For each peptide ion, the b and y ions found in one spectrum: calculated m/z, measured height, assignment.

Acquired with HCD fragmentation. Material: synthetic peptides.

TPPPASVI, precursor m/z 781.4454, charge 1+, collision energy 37
199.11 (int. 290) "b2"
231.17 (int. 10) "y2"
296.16 (int. 200) "b3"
318.20 (int. 20) "y3"
393.21 (int. 20) "b4"
464.25 (int. 20) "b5"
486.29 (int. 170) "y5"
551.28 (int. 10) "b6"
583.34 (int. 1000) "y6"
650.35 (int. 20) "b7"
680.40 (int. 240) "y7"

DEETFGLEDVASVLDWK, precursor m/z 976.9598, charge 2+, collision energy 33
147.11 (int. 170) "y1"
245.08 (int. 1000) "b2"
333.19 (int. 780) "y2"
374.12 (int. 410) "b3"
448.22 (int. 400) "y3"
475.17 (int. 230) "b4"
561.30 (int. 540) "y4"
660.37 (int. 190) "y5"
679.26 (int. 40) "b6"
747.40 (int. 350) "y6"
792.34 (int. 30) "b7"
818.44 (int. 440) "y7"
917.51 (int. 190) "y8"
1032.54 (int. 240) "y9"
1161.58 (int. 290) "y10"
1274.66 (int. 100) "y11"
1331.68 (int. 400) "y12"
1478.75 (int. 100) "y13"

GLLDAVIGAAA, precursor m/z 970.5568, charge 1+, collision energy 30
161.09 (int. 30) "y2"
171.11 (int. 170) "b2"
232.13 (int. 30) "y3"
284.20 (int. 190) "b3"
289.15 (int. 50) "y4"
399.22 (int. 520) "b4"
402.23 (int. 200) "y5"
470.26 (int. 680) "b5"
501.30 (int. 40) "y6"
569.33 (int. 1000) "b6"
682.41 (int. 140) "b7"
739.43 (int. 90) "b8"
810.47 (int. 160) "b9"
881.51 (int. 50) "b10"

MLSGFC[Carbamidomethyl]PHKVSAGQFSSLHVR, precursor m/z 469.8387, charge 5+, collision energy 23
175.12 (int. 148) "y1"
206.13 (int. 111) "y3^2"
245.13 (int. 556) "b2"
262.67 (int. 37) "y4^2"
274.19 (int. 111) "y2"
306.18 (int. 74) "y5^2"
349.70 (int. 222) "y6^2"
411.25 (int. 333) "y3"
423.24 (int. 370) "y7^2"
472.60 (int. 111) "y13^3"
487.26 (int. 148) "y8^2"
515.78 (int. 296) "y9^2"
518.28 (int. 74) "y14^3"
524.33 (int. 185) "y4"
549.93 (int. 74) "b15^3"
550.63 (int. 778) "y15^3"
551.29 (int. 481) "y10^2"
594.81 (int. 333) "y11^2"
603.98 (int. 444) "y16^3"
611.36 (int. 333) "y5"
644.34 (int. 148) "y12^2"
653.00 (int. 333) "y17^3"
658.32 (int. 74) "b12^2"
672.01 (int. 1000) "y18^3"
698.39 (int. 370) "y6"
701.02 (int. 778) "y19^3"
708.39 (int. 111) "y13^2"
776.92 (int. 74) "y14^2"
825.45 (int. 296) "y15^2"
845.46 (int. 185) "y7"

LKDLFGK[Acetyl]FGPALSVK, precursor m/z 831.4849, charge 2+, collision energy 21
147.11 (int. 140) "y1"
242.19 (int. 290) "b2"
246.18 (int. 70) "y2"
333.21 (int. 460) "y3"
357.21 (int. 240) "b3"
446.30 (int. 80) "y4"
470.30 (int. 240) "b4"
614.39 (int. 220) "y6"
617.37 (int. 450) "b5"
671.41 (int. 740) "y7"
674.39 (int. 80) "b6"
708.90 (int. 60) "b13^2"
710.90 (int. 40) "y13^2"
758.43 (int. 160) "b14^2"
774.94 (int. 230) "y14^2"
818.48 (int. 690) "y8"
844.49 (int. 630) "b7"
988.58 (int. 200) "y9"
991.56 (int. 530) "b8"
1045.60 (int. 1000) "y10"
1048.58 (int. 250) "b9"
1192.67 (int. 620) "y11"
1216.67 (int. 70) "b11"
1305.76 (int. 190) "y12"
1329.76 (int. 430) "b12"
1416.79 (int. 50) "b13"
1420.78 (int. 680) "y13"
1515.86 (int. 200) "b14"

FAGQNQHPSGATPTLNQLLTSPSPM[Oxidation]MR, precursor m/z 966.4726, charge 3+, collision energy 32
175.12 (int. 170) "y1"
219.11 (int. 80) "b2"
227.10 (int. 50) "y3^2"
276.13 (int. 30) "b3"
306.16 (int. 30) "y2"
367.67 (int. 60) "y6^2"
404.19 (int. 90) "b4"
518.24 (int. 40) "b5"
550.25 (int. 150) "y4"
598.78 (int. 70) "b12^2"
637.28 (int. 80) "y5"
646.29 (int. 80) "b6"
697.83 (int. 80) "b14^2"
734.33 (int. 1000) "y6"
754.37 (int. 70) "b15^2"
783.35 (int. 460) "b7"
811.39 (int. 140) "b16^2"
821.36 (int. 620) "y7"
851.44 (int. 40) "y15^2"
875.42 (int. 180) "b17^2"
880.41 (int. 20) "b8"
922.41 (int. 870) "y8"
931.96 (int. 80) "b18^2"
937.48 (int. 20) "y17^2"
1024.46 (int. 40) "b10"
1035.50 (int. 560) "y9"
1095.50 (int. 160) "b11"
1148.58 (int. 180) "y10"
1196.54 (int. 450) "b12"
1247.61 (int. 30) "y23^2"
1276.64 (int. 50) "y11"
1390.68 (int. 70) "y12"
1394.64 (int. 80) "b14"
1507.73 (int. 90) "b15"
1621.77 (int. 60) "b16"

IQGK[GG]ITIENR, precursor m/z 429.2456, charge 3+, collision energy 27
175.12 (int. 60) "y1"
242.15 (int. 230) "b2"
266.15 (int. 40) "y4^2"
271.16 (int. 20) "b4^2"
289.16 (int. 260) "y2"
299.17 (int. 30) "b3"
316.67 (int. 30) "y5^2"
327.70 (int. 20) "b5^2"
378.22 (int. 30) "b6^2"
418.20 (int. 790) "y3"
494.28 (int. 90) "y7^2"
522.79 (int. 130) "y8^2"
531.29 (int. 680) "y4"
541.31 (int. 150) "b4"
586.82 (int. 60) "y9^2"
632.34 (int. 1000) "y5"
654.39 (int. 60) "b5"
745.42 (int. 430) "y6"
755.44 (int. 60) "b6"
987.56 (int. 10) "y7"

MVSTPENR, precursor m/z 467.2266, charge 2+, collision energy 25
231.12 (int. 350) "b2"
258.13 (int. 30) "y4^2"
289.16 (int. 30) "y2"
318.15 (int. 40) "b3"
419.20 (int. 10) "b4"
515.26 (int. 250) "y4"
616.30 (int. 80) "y5"
703.34 (int. 1000) "y6"
802.41 (int. 100) "y7"

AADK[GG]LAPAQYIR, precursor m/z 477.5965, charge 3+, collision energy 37
143.08 (int. 160) "b2"
175.12 (int. 260) "y1"
250.63 (int. 10) "b4^2"
258.11 (int. 70) "b3"
288.20 (int. 110) "y2"
374.21 (int. 170) "y6^2"
451.27 (int. 320) "y3"
500.25 (int. 100) "b4"
579.32 (int. 550) "y4"
613.33 (int. 120) "b5"
650.36 (int. 740) "y5"
684.37 (int. 100) "b6"
747.41 (int. 1000) "y6"
818.45 (int. 160) "y7"
852.46 (int. 10) "b8"
931.54 (int. 90) "y8"

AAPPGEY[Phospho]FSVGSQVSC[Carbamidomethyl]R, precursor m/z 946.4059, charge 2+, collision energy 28
175.12 (int. 10) "y1"
240.13 (int. 10) "b3"
422.18 (int. 20) "y3"
793.36 (int. 50) "y7"
826.84 (int. 80) "y14^2"
875.37 (int. 1000) "y15^2"
892.43 (int. 10) "y8"
979.46 (int. 20) "y9"
1126.53 (int. 20) "y10"
1369.56 (int. 20) "y11"
1555.62 (int. 10) "y13"
1652.68 (int. 30) "y14"

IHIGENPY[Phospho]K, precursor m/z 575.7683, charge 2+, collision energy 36
147.11 (int. 60) "y1"
251.15 (int. 1000) "b2"
364.23 (int. 190) "b3"
390.14 (int. 100) "y2"
487.20 (int. 1000) "y3"
519.23 (int. 390) "y8^2"
550.30 (int. 20) "b5"
601.24 (int. 180) "y4"
664.34 (int. 90) "b6"
730.28 (int. 20) "y5"
787.30 (int. 440) "y6"
900.39 (int. 400) "y7"
1037.45 (int. 20) "y8"

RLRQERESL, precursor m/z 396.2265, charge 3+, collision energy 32
132.10 (int. 1000) "y1"
213.65 (int. 769) "b3^2"
219.13 (int. 564) "y2"
270.19 (int. 615) "b2"
277.68 (int. 256) "b4^2"
342.20 (int. 769) "b5^2"
420.25 (int. 154) "b6^2"
426.29 (int. 179) "b3"
459.24 (int. 974) "y7^2"
484.77 (int. 385) "b7^2"
504.28 (int. 436) "y4"
515.79 (int. 949) "y8^2"
633.32 (int. 308) "y5"
683.39 (int. 179) "b5"
761.38 (int. 487) "y6"